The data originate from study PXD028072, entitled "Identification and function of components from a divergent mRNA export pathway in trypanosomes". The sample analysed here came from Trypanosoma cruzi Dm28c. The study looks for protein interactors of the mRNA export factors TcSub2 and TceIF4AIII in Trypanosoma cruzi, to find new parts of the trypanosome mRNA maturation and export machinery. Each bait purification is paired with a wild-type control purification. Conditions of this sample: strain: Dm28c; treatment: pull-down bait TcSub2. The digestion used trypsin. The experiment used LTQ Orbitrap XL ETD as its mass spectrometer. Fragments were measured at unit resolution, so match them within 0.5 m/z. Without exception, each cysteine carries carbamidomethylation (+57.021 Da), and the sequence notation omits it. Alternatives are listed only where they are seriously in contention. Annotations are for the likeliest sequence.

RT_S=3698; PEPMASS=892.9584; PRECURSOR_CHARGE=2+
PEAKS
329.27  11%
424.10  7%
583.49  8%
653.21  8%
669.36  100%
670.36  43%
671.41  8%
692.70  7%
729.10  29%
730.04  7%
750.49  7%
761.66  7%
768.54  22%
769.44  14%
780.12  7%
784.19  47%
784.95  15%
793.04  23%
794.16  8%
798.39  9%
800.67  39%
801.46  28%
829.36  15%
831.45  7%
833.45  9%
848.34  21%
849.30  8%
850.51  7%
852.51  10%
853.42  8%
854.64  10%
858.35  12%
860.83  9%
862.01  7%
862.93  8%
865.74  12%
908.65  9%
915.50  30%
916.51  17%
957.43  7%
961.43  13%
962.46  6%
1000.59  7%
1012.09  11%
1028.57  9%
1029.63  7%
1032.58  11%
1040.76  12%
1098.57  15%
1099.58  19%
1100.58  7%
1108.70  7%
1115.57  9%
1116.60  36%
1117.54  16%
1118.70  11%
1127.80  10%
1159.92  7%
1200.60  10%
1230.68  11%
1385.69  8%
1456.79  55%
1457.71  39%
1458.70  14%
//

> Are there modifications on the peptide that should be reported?
None to report.

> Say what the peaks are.
y5 669.36; y6 +V 768.54; y7 +F 915.50; y8 +I 1028.57; y9 +S 1115.57; y10 +D 1230.68; y12 +PE 1456.79; y12^2 729.10; y13^2 +Q 793.04; b3 +SIQ 329.27; b10 1116.60; y6-18 750.49; b6-17 653.21; b8-18 852.51; b9-17 1000.59; b10-18 1098.57; b10-17 1099.58; y6 13C 769.44; y7 13C 916.51; y8 13C 1029.63; b10-17 13C 1100.58; b10 13C 1117.54; y12 13C 1457.71

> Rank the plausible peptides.
SIQPEDSIFVPYYVK
Match probability: 99%